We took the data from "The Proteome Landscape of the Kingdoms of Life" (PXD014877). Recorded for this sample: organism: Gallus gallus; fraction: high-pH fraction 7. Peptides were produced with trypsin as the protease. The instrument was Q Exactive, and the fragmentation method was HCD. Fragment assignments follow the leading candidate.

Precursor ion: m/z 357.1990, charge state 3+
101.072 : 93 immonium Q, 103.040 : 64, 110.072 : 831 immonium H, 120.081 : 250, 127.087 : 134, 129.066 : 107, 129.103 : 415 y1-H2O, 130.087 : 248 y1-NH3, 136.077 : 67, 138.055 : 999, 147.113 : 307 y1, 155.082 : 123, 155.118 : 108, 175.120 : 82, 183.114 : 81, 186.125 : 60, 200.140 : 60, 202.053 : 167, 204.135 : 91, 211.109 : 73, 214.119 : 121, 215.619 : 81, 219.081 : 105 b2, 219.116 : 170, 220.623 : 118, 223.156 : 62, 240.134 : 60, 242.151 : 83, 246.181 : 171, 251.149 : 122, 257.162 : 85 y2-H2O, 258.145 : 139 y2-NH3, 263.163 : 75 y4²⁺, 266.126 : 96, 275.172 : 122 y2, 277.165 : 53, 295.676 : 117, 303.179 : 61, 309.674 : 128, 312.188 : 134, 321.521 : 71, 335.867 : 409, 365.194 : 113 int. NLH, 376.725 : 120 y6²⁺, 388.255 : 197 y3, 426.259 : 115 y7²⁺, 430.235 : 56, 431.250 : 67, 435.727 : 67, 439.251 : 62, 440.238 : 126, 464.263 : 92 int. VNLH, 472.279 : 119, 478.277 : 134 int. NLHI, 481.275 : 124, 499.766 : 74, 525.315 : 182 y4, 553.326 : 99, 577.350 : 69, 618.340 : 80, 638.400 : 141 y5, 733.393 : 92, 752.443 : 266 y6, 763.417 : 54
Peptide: SMVNLHIQK
Reliability: likely, 80%
Not ruled out: AM[+15.9949]VNLHIQK, unlikely, 10%
Another sequence also explains some of the peaks.
Neutral mass: 1068.575 Da